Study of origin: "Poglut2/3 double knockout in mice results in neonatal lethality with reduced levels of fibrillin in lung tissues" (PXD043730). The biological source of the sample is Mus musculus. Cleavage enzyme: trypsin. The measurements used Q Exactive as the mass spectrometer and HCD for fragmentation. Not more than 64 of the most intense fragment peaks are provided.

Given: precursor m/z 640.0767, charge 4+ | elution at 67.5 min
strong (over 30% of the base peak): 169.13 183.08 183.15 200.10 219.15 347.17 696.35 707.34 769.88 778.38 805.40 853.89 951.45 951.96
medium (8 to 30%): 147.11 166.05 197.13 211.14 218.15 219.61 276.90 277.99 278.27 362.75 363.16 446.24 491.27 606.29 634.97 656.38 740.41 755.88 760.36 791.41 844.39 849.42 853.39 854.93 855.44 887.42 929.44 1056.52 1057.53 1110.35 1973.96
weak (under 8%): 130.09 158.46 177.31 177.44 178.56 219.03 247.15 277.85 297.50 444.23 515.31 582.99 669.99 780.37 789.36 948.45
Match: AQFVPLPVSVSVEFAVAATDC(+57.02)IAK with a potassium ion in place of a proton (+37.956 Da) (unlocalised), probable
Species: Bos taurus
Observed mass: 2556.278 Da
Peak identities:
130.09,y1-NH3
147.11,y1
169.13,internal VP-CO
183.08,b2-NH3
183.15,internal PL-CO
197.13,internal VP
200.10,b2
211.14,internal PL
218.15,y2
219.15,internal FV-CO
247.15,internal FV
347.17,b3
446.24,b4
491.27,y4
606.29,y5
656.38,b6
707.34,y6
760.36,y14 2+
778.38,y7
844.39,y16-H2O 2+
849.42,y8
853.39,y16 2+
853.89,y16 2+ isotope
951.45,y18 2+
951.96,y18 2+ isotope
1056.52,y20 2+